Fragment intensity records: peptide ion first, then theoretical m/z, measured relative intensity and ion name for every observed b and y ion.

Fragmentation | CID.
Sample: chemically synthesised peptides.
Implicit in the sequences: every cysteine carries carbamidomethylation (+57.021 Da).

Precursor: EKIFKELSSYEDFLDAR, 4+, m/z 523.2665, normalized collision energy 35
[175.119, 2] y_1+
[181.095, 1] y_3++
[186.118, 1] b_3++
[216.136, 1] b_5+++
[237.637, 8] y_4++
[246.156, 10] y_2+
[258.145, 1] b_2+
[259.150, 1] b_6+++
[259.652, 1] b_4++
[311.171, 9] y_5++
[361.183, 59] y_3+
[368.685, 4] y_6++
[371.229, 1] b_3+
[388.221, 1] b_6++
[409.220, 1] b_10+++
[433.206, 3] y_7++
[444.763, 2] b_7++
[452.234, 7] b_11+++
[474.267, 41] y_4+
[488.279, 2] b_8++
[490.577, 9] b_12+++
[514.738, 20] y_8++
[518.297, 1] b_4+
[524.923, 1] y_13+++
[558.254, 1] y_9++
[601.770, 2] y_10++
[615.637, 2] b_15+++
[621.336, 8] y_5+
[639.316, 1] b_16+++
[646.392, 1] b_5+
[654.339, 2] y_16+++
[658.312, 4] y_11++
[677.848, 18] b_11++
[735.362, 100] b_12++
[736.362, 31] y_6+
[775.435, 1] b_6+
[786.881, 1] y_13++
[808.896, 98] b_13++
[860.415, 1] y_14++
[865.405, 1] y_7+
[865.438, 1] b_14++
[888.519, 1] b_7+
[922.951, 1] b_15++
[958.470, 1] b_16++
[975.551, 1] b_8+
[1062.583, 1] b_9+
[1202.532, 1] y_10+
[1225.646, 1] b_10+
[1354.689, 1] b_11+

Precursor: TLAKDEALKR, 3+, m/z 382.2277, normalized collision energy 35
[175.119, 3] y_1+
[208.653, 1] y_3++
[215.139, 8] b_2+
[244.171, 7] y_4++
[265.153, 1] b_5++
[286.176, 1] b_3+
[303.214, 2] y_2+
[308.692, 13] y_5++
[329.674, 1] b_6++
[366.206, 2] y_6++
[414.271, 1] b_4+
[416.298, 2] y_3+
[421.735, 1] b_8++
[430.253, 3] y_7++
[465.772, 100] y_8++
[485.782, 1] b_9++
[487.335, 1] y_4+
[522.314, 6] y_9++
[529.298, 8] b_5+
[616.378, 1] y_5+
[658.341, 2] b_6+
[729.378, 1] b_7+
[731.405, 3] y_6+
[842.462, 1] b_8+

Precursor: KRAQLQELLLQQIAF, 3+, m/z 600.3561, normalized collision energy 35
[166.086, 1] y_1+
[237.123, 10] y_2+
[285.203, 1] b_2+
[299.195, 1] b_5++
[350.207, 1] y_3+
[356.240, 1] b_3+
[363.224, 1] b_6++
[427.746, 1] b_7++
[478.266, 1] y_4+
[484.288, 12] b_8++
[484.299, 12] b_4+
[540.830, 6] b_9++
[606.325, 1] y_5+
[661.401, 7] b_11++
[719.409, 1] y_6+
[725.430, 32] b_12++
[725.442, 32] b_6+
[781.972, 100] b_13++
[817.491, 67] b_14++
[832.493, 1] y_7+
[835.983, 1] y_14++
[854.484, 1] b_7+
[945.577, 1] y_8+
[967.568, 1] b_8+
[1074.619, 1] y_9+
[1080.652, 1] b_9+
[1193.736, 1] b_10+
[1202.678, 1] y_10+
[1315.762, 1] y_11+